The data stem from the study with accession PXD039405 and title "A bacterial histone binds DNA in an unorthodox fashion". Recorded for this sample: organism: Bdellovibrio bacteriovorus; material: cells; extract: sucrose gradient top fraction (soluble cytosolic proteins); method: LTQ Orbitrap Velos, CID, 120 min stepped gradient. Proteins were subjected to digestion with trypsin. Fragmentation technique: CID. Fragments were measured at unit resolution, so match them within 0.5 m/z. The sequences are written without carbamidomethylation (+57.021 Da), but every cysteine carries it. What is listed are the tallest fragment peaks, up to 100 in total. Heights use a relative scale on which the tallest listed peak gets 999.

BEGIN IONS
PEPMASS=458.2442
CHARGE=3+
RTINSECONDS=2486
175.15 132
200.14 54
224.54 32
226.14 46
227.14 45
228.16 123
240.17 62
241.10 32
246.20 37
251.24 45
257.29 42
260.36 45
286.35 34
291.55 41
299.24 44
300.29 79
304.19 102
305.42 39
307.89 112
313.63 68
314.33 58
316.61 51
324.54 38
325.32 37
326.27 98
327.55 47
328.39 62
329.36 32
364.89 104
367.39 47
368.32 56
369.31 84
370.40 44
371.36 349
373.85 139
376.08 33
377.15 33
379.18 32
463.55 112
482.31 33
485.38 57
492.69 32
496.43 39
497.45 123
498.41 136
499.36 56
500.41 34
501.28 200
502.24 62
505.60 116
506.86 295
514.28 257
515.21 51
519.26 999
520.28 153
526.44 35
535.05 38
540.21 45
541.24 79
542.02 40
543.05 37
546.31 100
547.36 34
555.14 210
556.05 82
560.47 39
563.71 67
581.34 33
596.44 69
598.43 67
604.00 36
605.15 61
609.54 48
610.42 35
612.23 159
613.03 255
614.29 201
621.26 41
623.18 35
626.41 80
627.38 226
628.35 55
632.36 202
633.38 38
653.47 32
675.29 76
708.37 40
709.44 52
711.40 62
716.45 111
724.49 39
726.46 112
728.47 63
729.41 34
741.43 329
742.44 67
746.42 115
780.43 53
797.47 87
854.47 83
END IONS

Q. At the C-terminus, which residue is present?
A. R (arginine).

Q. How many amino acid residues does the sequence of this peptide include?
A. 12 residues.

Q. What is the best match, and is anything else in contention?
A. KQEQINLASGER
Confidence in the match: 99%

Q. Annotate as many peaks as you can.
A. 519.26 -> y5 | 371.36 -> b6++ | 741.43 -> b6 | 506.86 -> b9++ | 514.28 -> b4 | 627.38 -> b5 | 632.36 -> y6 | 501.28 -> y5-H2O | 520.28 -> y5 M+1 | 373.85 -> y7++ | 175.15 -> y1 | 746.42 -> y7 | 307.89 -> y6-H2O++ | 463.55 -> b8++ | 364.89 -> y7-H2O++ | 304.19 -> y2 | 854.47 -> b7 | 742.44 -> b6 M+1 | 628.35 -> b5 M+1 | 515.21 -> b4 M+1 | 633.38 -> y6 M+1

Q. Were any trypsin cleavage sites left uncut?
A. Cleavage did not occur after K1; the total is 1.